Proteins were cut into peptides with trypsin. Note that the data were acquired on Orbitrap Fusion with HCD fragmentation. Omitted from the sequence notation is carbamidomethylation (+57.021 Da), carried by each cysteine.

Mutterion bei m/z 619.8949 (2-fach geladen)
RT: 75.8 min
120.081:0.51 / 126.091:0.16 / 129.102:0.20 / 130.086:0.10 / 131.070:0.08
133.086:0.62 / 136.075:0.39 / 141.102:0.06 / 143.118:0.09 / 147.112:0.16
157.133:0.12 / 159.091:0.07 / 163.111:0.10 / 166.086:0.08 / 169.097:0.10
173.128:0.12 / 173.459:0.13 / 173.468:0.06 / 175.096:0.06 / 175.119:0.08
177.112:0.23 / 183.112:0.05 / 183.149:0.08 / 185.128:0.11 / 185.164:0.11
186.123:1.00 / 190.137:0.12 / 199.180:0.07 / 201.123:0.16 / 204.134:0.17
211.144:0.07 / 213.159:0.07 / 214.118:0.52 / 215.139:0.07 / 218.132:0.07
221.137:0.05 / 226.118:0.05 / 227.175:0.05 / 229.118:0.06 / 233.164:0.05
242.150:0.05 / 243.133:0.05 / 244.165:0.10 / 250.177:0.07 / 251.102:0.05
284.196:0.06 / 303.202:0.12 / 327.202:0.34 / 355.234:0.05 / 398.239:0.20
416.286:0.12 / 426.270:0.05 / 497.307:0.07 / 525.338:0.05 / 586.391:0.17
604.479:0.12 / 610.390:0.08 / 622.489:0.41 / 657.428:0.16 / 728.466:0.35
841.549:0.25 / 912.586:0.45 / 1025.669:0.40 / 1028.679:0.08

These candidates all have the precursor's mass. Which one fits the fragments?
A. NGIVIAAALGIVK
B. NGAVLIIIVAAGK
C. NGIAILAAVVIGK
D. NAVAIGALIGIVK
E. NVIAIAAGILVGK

E - NVIAIAAGILVGK.

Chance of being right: 0.99
Matched peaks:
147.11: y1+
204.13: y2+
303.20: y3+
416.29: y4+
586.39: y6+
657.43: y7+
728.47: y8+
841.55: y9+
912.59: y10+
1025.67: y11+
214.12: b2+
327.20: b3+
398.24: b4+
129.10: y1-H2O+
130.09: y1-NH3+
186.12: a2+
157.13: IA-CO internal
185.13: IA internal
185.16: VI-CO internal
199.18: IL-CO internal
213.16: VI internal
227.18: IL internal
242.15: AGI internal
284.20: VIA internal
355.23: AGIL internal